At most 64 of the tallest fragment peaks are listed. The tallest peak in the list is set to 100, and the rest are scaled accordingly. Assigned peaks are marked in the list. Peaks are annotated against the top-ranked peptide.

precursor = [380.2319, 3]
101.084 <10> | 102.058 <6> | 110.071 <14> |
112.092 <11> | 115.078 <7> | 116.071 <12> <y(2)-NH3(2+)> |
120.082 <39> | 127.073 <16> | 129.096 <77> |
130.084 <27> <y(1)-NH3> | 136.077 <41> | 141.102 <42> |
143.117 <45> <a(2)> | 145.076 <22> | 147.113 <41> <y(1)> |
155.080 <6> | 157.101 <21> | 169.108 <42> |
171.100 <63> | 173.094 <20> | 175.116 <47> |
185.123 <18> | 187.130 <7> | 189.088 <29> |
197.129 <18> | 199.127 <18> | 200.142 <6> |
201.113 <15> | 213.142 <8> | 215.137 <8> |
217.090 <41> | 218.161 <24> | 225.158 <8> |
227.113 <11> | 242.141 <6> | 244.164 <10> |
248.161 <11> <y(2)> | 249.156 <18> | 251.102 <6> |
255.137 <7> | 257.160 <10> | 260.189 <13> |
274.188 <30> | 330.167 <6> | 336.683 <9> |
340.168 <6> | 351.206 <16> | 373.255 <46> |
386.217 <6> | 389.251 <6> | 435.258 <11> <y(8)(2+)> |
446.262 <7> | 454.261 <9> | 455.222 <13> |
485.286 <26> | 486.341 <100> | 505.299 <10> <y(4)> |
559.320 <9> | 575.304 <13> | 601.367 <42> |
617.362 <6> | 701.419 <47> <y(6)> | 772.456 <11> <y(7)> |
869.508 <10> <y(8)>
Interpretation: VAVPAPVKETK
How sure: 0.99
Modifications: none
Theoretical neutral mass: 1137.6758 Da
Error: -1.7 ppm
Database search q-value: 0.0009
Neutral mass: 1137.674 Da

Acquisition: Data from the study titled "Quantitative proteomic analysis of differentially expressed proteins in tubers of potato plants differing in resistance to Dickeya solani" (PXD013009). Sample origin: Solanum tuberosum. The sample: material: tuber tissue. Digestion: trypsin. The mass spectrometer used for acquisition was Q Exactive.